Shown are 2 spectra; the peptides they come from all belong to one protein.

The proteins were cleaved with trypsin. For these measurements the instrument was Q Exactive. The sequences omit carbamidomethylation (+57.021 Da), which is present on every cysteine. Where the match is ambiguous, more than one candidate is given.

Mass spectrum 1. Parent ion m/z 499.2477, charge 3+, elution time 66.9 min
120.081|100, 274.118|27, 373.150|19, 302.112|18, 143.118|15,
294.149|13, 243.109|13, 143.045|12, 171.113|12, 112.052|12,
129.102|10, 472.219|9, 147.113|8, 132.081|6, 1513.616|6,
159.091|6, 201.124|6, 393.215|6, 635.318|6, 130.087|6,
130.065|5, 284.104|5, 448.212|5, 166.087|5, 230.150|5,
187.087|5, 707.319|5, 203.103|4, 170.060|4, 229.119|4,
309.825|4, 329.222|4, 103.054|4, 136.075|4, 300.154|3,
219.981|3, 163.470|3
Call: DWAVELFNQVM(+15.99)K 99%
Peak annotations: {"120.081": "Imm-F", "129.102": "y1-H2O", "130.087": "y1-NH3", "143.118": "int(AV-CO)", "147.113": "y1", "159.091": "Imm-W", "171.113": "int(AV)", "201.124": "int(VE-CO)", "229.119": "int(VE)", "230.150": "y2-CH4SO", "243.109": "int(NQ)", "274.118": "a2", "284.104": "b2-H2O", "294.149": "y2", "300.154": "int(AVE)", "302.112": "b2", "373.150": "b3", "393.215": "y3", "472.219": "b4", "635.318": "y5"}

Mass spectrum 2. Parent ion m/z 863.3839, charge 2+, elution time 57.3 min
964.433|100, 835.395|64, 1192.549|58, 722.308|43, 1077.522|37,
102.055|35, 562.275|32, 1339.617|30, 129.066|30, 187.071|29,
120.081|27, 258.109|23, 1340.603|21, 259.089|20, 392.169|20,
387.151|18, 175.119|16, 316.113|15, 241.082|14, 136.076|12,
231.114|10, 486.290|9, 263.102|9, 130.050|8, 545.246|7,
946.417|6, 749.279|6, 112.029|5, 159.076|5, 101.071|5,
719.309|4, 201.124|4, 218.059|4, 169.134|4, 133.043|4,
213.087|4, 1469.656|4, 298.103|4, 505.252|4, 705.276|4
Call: AGEEFDIELCGLGCR 99%
Peak annotations: {"101.071": "a2", "102.055": "Imm-E", "120.081": "Imm-F", "129.066": "b2", "133.043": "Imm-C(cam)", "159.076": "int(GE-CO)", "175.119": "y1", "187.071": "int(GE)", "218.059": "int(CG)", "258.109": "b3", "263.102": "int(FD)", "298.103": "int(GEE-H2O)", "316.113": "int(GEE)", "387.151": "b4", "392.169": "y3", "505.252": "y4", "545.246": "y5-NH3", "562.275": "y5", "705.276": "y6-NH3", "722.308": "y6", "835.395": "y7", "946.417": "y8-H2O", "964.433": "y8", "1077.522": "y9", "1192.549": "y10", "1339.617": "y11"}

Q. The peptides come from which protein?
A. aminomethyltransferase (gcvT, S5ZVJ4, Treponema pedis).

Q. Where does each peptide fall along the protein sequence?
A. DWAVELFNQVMK (200-211), AGEEFDIELCGLGCR (212-226).

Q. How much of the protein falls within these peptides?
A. 27 of 357 residues covered (8%).